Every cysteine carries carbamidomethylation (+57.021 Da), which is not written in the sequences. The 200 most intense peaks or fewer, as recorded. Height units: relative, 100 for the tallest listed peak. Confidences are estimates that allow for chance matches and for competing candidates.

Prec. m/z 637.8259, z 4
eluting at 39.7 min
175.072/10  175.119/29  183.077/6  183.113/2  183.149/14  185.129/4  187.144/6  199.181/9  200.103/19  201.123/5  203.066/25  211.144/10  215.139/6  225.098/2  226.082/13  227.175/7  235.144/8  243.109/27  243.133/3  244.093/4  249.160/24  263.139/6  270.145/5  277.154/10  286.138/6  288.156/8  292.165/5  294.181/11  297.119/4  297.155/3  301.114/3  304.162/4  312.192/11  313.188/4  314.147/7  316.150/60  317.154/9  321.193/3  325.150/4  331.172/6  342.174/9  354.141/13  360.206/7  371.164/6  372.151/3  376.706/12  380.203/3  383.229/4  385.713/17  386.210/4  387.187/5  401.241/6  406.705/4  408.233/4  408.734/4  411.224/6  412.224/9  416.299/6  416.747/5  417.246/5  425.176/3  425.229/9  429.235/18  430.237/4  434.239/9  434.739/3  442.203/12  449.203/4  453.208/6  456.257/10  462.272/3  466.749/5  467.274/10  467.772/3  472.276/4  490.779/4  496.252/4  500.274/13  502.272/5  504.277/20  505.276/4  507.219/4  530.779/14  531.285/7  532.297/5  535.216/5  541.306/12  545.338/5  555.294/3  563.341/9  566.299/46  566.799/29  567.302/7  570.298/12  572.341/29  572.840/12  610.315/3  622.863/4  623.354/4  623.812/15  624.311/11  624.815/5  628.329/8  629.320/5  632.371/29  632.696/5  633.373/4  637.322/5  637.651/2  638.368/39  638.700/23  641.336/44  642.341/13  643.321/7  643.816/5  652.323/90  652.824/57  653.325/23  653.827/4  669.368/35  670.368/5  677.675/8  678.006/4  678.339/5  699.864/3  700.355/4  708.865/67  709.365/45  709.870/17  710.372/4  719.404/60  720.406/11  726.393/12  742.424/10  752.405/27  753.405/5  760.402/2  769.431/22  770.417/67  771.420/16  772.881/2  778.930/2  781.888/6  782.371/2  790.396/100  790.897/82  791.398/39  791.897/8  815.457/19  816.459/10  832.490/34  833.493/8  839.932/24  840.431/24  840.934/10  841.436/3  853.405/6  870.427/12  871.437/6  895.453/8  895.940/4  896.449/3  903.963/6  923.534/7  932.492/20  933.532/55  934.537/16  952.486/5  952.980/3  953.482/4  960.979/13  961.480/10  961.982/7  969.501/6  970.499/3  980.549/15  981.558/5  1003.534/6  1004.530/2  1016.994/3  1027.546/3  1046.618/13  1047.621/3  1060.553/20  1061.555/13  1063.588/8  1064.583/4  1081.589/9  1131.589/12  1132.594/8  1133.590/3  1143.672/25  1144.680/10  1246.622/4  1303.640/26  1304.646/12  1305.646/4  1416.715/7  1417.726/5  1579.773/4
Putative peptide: SDLLAQNQVYLGDAGAYKHSLER [secure]
Molecular formula: C111H174N32O37 | Calculated mass: 2547.2718 Da | Backbone bonds with an ion: 20 of 22 | Organism: Caulobacter vibrioides | Neutral mass: 2547.274 Da | Stretches of unproven order: S1-D2, S20-L21
Ion assignments:
175.07	a2
175.12	y1
183.11	SL-H2O internal
185.13	LA internal
199.18	LL-CO internal
200.10	AQ internal
201.12	SL internal
203.07	b2
215.14	LE-CO internal
225.10	HS internal
227.18	LL internal
235.14	VY-CO internal
243.11	QN internal
243.13	LE internal
244.09	GDA internal
249.16	YL-CO internal
263.14	VY internal
277.15	YL internal
286.14	LGD internal
288.16	a3
292.17	YK internal
301.11	GDAG internal
304.16	y2
313.19	LAQ internal
314.15	AQN internal
316.15	b3
317.15	b3 iso1
371.16	QNQ internal
376.71	y6-NH3 2+
401.24	a4
411.22	b4-H2O
429.24	b4
430.24	b4 iso1
442.20	AQNQ internal
449.20	YLGD internal
466.75	y7 2+
472.28	a5
500.27	b5
502.27	y8 2+
504.28	y4
505.28	y4 iso1
530.78	y9 2+
531.29	y9 2+ iso1
566.30	y10 2+
566.80	y10 2+ iso1
567.30	y10 2+ iso2
610.32	b6-H2O
623.81	y11 2+
624.31	y11 2+ iso1
624.82	y11 2+ iso2
628.33	b6
641.34	y5
642.34	y5 iso1
643.32	y12-H2O 2+
652.32	y12 2+
652.82	y12 2+ iso1
653.33	y12 2+ iso2
653.83	y12 2+ iso3
699.86	y13-H2O 2+
700.36	y13-NH3 2+
708.87	y13 2+
709.37	y13 2+ iso1
709.87	y13 2+ iso2
710.37	y13 2+ iso3
752.41	y6-NH3
753.41	y6-NH3 iso1
769.43	y6
781.89	y14-NH3 2+
790.40	y14 2+
790.90	y14 2+ iso1
791.40	y14 2+ iso2
791.90	y14 2+ iso3
839.93	y15 2+
840.43	y15 2+ iso1
840.93	y15 2+ iso2
841.44	y15 2+ iso3
853.41	b8-NH3
870.43	b8
871.44	b8 iso1
895.45	y16-NH3 2+
903.96	y16 2+
932.49	y7
960.98	y17 2+
961.48	y17 2+ iso1
961.98	y17 2+ iso2
969.50	b9
970.50	b9 iso1
1003.53	y8
1004.53	y8 iso1
1060.55	y9
1061.56	y9 iso1
1131.59	y10
1132.59	y10 iso1
1133.59	y10 iso2
1246.62	y11
1303.64	y12
1304.65	y12 iso1
1305.65	y12 iso2
1416.72	y13
1417.73	y13 iso1
1579.77	y14

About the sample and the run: The sample comes from Caulobacter vibrioides. Experimental condition: strain: NA1000 derivative; material: cells; extract: anti-FLAG co-immunoprecipitation after formaldehyde crosslinking. Protease used: trypsin. Instrument = Q Exactive Plus; fragmentation = HCD.